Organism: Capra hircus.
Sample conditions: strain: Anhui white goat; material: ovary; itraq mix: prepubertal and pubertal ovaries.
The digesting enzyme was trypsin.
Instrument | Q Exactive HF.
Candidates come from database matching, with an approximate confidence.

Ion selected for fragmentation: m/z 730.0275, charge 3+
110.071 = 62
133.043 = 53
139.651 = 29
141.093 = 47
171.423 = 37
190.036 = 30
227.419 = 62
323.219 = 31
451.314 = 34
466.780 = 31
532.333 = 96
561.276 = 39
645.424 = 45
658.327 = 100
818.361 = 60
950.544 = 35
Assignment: [iTRAQ8plex]-NLIGTFM[Oxidation]C[Carbamidomethyl]IC[Carbamidomethyl]PPGMTR, probability 90%
Monoisotopic mass: 2187.0616 Da | Precursor error: -0.4 ppm | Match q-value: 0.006 | Measured neutral mass: 2187.061 Da
Matched peaks: 133.043 (C(cam) immonium), 532.333 (b2), 561.276 (y5), 645.424 (b3), 658.327 (y6), 818.361 (y7), 950.544 (b6)